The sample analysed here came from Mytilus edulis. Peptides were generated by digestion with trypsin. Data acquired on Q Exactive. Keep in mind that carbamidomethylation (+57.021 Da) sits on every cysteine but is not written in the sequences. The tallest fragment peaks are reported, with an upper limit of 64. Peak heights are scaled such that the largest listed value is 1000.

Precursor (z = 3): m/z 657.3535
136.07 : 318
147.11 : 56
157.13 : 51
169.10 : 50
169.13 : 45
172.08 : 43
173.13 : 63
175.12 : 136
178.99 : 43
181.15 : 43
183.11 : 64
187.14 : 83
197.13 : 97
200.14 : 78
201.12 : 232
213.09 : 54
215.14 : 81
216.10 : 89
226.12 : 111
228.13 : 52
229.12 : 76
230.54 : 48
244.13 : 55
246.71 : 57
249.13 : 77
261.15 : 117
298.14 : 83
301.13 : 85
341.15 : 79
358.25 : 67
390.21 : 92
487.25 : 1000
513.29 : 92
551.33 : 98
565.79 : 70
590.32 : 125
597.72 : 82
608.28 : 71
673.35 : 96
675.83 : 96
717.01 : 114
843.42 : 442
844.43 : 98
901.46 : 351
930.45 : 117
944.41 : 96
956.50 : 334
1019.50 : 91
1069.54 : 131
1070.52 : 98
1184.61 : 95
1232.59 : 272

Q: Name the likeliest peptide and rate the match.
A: TNDKGIVDLIDLSVPENK - 99%

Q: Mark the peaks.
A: 487.25 y4+, 843.42 b8+, 901.46 y8+, 956.50 b9+, 261.15 y2+, 673.35 y6+, 1184.61 b11+, 216.10 b2+, 341.15 int(PEN), 147.11 y1+, 244.13 y4++

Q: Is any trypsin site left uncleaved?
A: 1 missed, following K4.

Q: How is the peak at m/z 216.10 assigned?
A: It is b2+ at m/z 216.10: the first 2 residues (TN), charge 1+.

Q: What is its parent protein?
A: Oxidation resistance protein 1 (MEDL_34942, A0A8S3SL46), residues 423 to 440 (not unique: other genes encoding it, 1).